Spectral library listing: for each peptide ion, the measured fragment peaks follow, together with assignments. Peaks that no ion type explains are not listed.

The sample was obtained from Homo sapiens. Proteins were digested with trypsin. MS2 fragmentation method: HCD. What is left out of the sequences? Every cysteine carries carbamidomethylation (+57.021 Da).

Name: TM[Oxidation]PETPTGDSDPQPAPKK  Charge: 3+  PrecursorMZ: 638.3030
101.071 (I=8)(immonium Q) 129.102 (I=35)(y1-H2O+) 147.113 (I=22)(y1+) 249.090 (I=61)(b2+) 310.138 (I=8)(internal PET-H2O) 328.150 (I=66)(internal PET)
371.154 (I=6)(internal PTGD) 372.258 (I=46)(y3+) 383.233 (I=9)(y7++) 540.349 (I=67)(y5+) 558.218 (I=6)(b5-H2O+) 570.288 (I=6)(y11++)
573.213 (I=34)(internal PTGDSD) 669.331 (I=26)(y13++) 710.857 (I=8)(y14-H2O++) 719.860 (I=33)(y14++) 765.460 (I=100)(y7+) 823.905 (I=22)(y16-H2O++)
832.909 (I=65)(y16++) 1240.609 (I=6)(y12+)
Est. probability: 0.98